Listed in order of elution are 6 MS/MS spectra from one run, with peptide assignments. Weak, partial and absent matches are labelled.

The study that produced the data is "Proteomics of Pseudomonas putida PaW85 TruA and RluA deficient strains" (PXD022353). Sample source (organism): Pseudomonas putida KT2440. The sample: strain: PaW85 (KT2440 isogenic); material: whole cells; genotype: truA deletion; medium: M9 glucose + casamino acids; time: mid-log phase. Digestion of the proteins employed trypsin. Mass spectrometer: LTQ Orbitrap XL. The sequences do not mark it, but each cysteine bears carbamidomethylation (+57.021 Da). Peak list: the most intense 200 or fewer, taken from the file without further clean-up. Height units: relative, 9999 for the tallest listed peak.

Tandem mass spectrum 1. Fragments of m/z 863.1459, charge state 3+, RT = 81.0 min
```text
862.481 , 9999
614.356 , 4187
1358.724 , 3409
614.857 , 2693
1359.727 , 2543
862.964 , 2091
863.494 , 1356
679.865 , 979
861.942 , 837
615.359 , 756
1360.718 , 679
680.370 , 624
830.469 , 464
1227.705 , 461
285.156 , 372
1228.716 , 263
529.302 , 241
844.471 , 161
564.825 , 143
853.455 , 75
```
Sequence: none found
Neutral mass: 2586.416 Da

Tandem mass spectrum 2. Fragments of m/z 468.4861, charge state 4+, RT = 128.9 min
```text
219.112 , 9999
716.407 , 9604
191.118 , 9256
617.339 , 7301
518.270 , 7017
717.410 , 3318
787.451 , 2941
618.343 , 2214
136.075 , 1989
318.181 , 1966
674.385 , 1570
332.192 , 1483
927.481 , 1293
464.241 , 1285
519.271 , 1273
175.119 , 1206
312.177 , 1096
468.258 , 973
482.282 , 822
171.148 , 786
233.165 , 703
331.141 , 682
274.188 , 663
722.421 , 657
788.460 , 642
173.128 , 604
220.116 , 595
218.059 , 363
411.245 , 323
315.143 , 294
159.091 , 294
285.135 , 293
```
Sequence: CGLQSIFHPGYQAVHR as its M+1 isotope
ID confidence: 90%
Explained intensity: 12%; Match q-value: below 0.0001; Organism: Pseudomonas putida; Neutral mass: 1869.915 Da (M+1 peak)
Interpreted peaks: 136.075: imm(Y) | 175.119: y1 | 218.059: b2 | 312.177: y2 | 331.141: b3 | 411.245: y3 | 464.241: y8++ | 482.282: y4 | 927.481: y8

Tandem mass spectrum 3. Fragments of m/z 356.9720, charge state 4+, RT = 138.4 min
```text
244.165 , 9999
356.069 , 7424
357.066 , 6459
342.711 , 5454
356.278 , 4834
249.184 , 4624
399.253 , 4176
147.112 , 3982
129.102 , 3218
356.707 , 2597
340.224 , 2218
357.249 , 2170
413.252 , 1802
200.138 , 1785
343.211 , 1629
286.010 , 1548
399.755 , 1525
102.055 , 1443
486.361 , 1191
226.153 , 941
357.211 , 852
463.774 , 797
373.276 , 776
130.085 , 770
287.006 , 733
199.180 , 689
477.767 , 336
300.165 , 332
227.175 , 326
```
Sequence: RGAKGELLELLPK as its M+1 isotope
ID confidence: 45%
Lower-ranked matches: RGAKGELLEILPK as its M+1 isotope - 45%
Neutral mass: 1423.859 Da (M+1 peak)
Interpreted peaks (top candidate): 102.055: imm(E) | 129.102: y1-H2O | 130.085: y1-NH3 | 147.112: y1 | 199.180: int(LL-CO) | 200.138: int(AK) | 226.153: y2-H2O | 227.175: int(LL) | 244.165: y2 | 300.165: b6++ | 340.224: y3-NH3 | 413.252: b8++ | 477.767: b9++

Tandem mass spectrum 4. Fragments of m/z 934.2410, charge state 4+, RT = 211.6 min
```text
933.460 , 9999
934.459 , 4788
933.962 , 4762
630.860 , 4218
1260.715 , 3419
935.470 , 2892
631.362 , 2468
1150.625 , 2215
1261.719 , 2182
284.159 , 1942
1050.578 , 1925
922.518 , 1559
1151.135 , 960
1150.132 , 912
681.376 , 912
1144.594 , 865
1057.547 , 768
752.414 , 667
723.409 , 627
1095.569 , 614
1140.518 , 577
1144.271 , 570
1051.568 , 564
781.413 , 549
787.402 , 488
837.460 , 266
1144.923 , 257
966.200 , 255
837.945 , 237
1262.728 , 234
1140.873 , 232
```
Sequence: TTVFNCLTGFYKPSGGTILLDGQPIQGLAGHQIAR as its M+3 isotope
ID confidence: 55%
Neutral mass: 3732.935 Da (M+3 peak)
Interpreted peaks: 284.159: b3-H2O | 630.860: y12++ | 631.362: y12++ isotope | 681.376: y6 | 723.409: y14++ | 752.414: y7 | 837.460: y16++ | 922.518: y9 | 1050.578: y10 | 1150.132: y23++ | 1150.625: y23++ isotope | 1151.135: y23++ 2nd isotope | 1260.715: y12 | 1261.719: y12 isotope | 1262.728: y12 2nd isotope

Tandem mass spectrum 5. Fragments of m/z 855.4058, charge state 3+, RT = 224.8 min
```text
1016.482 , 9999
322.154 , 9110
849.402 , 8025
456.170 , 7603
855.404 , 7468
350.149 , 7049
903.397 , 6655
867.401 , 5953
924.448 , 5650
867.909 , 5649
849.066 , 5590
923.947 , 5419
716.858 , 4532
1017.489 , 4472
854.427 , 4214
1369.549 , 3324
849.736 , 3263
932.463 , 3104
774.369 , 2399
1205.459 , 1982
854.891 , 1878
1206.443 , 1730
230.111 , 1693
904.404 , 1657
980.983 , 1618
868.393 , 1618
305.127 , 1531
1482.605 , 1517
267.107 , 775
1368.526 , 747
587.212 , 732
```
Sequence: QTGADMLLWDGACIVHEEFKSR as its M+1 isotope
ID confidence: 90%
Explained intensity: 59%; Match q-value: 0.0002; Organism: Pseudomonas putida; Neutral mass: 2563.196 Da (M+1 peak)
Interpreted peaks: 230.111: b2 | 267.107: int(HE) | 456.170: b5-NH3 | 587.212: b6-NH3 | 716.858: y12++ | 774.369: y13++ | 849.066: precursor-H2O+++ | 849.402: precursor-H2O+++ isotope | 849.736: precursor-H2O+++ 2nd isotope | 867.401: y14++ | 867.909: y14++ isotope | 923.947: y15++ | 924.448: y15++ isotope | 932.463: y7 | 1016.482: b9 | 1017.489: b9 isotope

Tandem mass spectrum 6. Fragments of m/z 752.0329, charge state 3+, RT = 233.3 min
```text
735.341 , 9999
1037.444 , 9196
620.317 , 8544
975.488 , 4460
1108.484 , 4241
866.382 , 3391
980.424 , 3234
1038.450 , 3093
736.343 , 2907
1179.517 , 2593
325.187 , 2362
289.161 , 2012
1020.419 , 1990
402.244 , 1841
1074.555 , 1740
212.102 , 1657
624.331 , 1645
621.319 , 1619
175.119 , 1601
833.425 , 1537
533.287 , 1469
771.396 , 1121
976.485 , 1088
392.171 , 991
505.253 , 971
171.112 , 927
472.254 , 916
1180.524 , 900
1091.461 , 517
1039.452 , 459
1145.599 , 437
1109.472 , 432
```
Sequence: LGEPNLFFGVAAGNMDSMINR as its M+1 isotope
ID confidence: 99%
Explained intensity: 95%; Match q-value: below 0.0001; Organism: Pseudomonas putida; Neutral mass: 2253.077 Da (M+1 peak)
Interpreted peaks: 171.112: b2 | 175.119: y1 | 212.102: int(PN) | 289.161: y2 | 325.187: int(PNL) | 402.244: y3 | 472.254: int(PNLF) | 533.287: y4 | 620.317: y5 | 621.319: y5 isotope | 624.331: b6 | 735.341: y6 | 736.343: y6 isotope | 771.396: b7 | 866.382: y7 | 975.488: b9 | 976.485: b9 isotope | 980.424: y8 | 1020.419: y9-NH3 | 1037.444: y9 | 1038.450: y9 isotope | 1039.452: y9 2nd isotope | 1074.555: b10 | 1091.461: y10-NH3 | 1108.484: y10 | 1145.599: b11 | 1179.517: y11 | 1180.524: y11 isotope